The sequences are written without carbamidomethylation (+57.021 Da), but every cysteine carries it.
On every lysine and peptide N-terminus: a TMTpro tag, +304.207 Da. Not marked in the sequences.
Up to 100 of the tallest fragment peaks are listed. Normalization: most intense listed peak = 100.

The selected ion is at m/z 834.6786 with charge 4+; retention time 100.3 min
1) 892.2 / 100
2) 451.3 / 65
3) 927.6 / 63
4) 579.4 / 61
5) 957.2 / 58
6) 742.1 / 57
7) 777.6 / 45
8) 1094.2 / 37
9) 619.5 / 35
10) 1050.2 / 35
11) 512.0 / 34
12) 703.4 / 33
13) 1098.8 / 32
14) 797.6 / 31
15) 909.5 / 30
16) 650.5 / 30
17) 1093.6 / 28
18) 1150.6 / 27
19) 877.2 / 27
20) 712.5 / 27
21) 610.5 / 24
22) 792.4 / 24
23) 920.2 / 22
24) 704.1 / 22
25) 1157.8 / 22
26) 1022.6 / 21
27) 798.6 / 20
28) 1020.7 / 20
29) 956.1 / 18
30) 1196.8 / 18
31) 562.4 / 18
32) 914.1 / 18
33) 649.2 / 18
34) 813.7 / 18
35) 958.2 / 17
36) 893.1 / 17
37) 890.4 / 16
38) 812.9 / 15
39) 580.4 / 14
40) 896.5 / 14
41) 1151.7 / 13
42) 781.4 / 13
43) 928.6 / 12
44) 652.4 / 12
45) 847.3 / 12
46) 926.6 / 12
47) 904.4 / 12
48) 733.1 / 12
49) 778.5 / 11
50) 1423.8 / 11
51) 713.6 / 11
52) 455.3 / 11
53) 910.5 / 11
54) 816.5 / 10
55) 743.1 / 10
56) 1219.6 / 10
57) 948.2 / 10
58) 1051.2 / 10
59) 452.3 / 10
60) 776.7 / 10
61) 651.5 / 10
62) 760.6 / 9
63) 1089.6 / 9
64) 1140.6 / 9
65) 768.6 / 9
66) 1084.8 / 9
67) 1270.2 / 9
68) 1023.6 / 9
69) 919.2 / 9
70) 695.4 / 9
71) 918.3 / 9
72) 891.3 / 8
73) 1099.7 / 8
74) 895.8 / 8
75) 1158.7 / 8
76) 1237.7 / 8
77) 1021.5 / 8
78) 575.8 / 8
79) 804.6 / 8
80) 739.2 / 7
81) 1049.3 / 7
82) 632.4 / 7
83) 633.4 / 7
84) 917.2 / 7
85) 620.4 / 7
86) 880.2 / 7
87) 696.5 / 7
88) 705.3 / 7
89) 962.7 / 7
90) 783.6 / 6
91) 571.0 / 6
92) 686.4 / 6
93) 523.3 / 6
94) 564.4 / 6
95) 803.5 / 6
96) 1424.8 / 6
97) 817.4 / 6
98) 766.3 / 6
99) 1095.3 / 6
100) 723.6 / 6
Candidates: {"AFEEQLQSWCQAAGEGVTLEFAQK": 0.99}
Precursor error: +1.9 ppm | Bond coverage: 20 of 23 | Species: Homo sapiens
Peak assignments:
451.3  y1
579.4  y2
650.5  y3
797.6  y4
926.6  y5
1140.6  y7
571.0  y7++
742.1  y11++
777.6  y12++
812.9  y13++
877.2  y14++
957.2  y15++
1050.2  y16++
1093.6  y17++
1157.8  y18++
523.3  b2
652.4  b3
781.4  b4
909.5  b5
1022.6  b6
512.0  b6++
1150.6  b7
1237.7  b8
619.5  b8++
1423.8  b9
892.2  b12++
927.6  b13++
956.1  b14++
1020.7  b15++
1098.8  b17++
1270.2  b20++
562.4  y2-NH3
632.4  y3-H2O
1219.6  b8-H2O
1089.6  b17-H2O++
452.3  y1 iso1
580.4  y2 iso1
651.5  y3 iso1
798.6  y4 iso1
910.5  b5 iso1
1023.6  b6 iso1
1151.7  b7 iso1
1424.8  b9 iso1

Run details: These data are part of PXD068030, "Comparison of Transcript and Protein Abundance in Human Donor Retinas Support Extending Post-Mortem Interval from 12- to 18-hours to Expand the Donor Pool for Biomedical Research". Derived from Homo sapiens. Conditions of this sample: material: retina (macular punch inferior to fovea); mixed in multiplex: post-mortem interval 12 h and 18 h, 7 donors; fraction: high pH fraction 29% acetonitrile. The sample was digested using trypsin. The instrument in this experiment was Orbitrap Eclipse; ions were fragmented by CID. Expect fragment mass errors of up to 0.5 m/z.